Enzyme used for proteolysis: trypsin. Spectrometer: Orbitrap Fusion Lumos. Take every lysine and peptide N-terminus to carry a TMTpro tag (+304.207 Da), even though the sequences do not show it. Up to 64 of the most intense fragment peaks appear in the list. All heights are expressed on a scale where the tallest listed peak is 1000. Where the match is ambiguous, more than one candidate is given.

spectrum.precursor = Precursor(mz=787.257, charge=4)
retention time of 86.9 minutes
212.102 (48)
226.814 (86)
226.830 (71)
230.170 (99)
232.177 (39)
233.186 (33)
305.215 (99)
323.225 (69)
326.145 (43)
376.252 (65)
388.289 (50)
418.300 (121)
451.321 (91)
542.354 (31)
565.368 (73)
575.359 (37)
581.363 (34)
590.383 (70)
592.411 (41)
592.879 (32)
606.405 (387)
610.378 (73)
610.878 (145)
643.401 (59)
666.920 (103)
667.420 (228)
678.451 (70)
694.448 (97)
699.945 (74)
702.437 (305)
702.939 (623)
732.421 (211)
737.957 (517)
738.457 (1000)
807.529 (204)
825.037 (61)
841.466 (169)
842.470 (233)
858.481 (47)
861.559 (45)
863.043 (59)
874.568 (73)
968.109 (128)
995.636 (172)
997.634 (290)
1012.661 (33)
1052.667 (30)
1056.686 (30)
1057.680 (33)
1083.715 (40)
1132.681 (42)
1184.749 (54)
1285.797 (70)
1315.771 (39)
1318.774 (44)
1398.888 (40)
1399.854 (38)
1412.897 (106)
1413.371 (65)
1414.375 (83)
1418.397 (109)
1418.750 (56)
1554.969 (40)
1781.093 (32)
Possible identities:
1. LFLTKPLGIGVLTTAEKK	0.99
Molecular formula: C123[13C]28H257N25[15N]8O36
Calculated monoisotopic mass: 3144.9996 Da
Bond coverage: 13 of 17
Neutral mass: 3144.999 Da
Interpreted peaks:
| m/z | ion |
|---|---|
| 606.41 | b(5)^2+ |
| 995.64 | y(3)-17 |
| 968.11 | y(13)^2+ |
| 418.30 | b(1) |
| 305.22 | tag ion |
| 451.32 | y(1) |
| 699.95 | y(7)^2+ |
| 874.57 | b(11)^2+ |
| 565.37 | b(2) |
| 678.45 | b(3) |
| 1285.80 | y(6) |
| 825.04 | b(10)^2+ |
| 643.40 | y(6)^2+ |
| 863.04 | y(11)^2+ |
| 1184.75 | y(5) |
| 1398.89 | y(7) |
| 1554.97 | y(9) |
| 1012.66 | y(3) |
| 592.88 | y(5)^2+ |
| 542.35 | y(4)^2+ |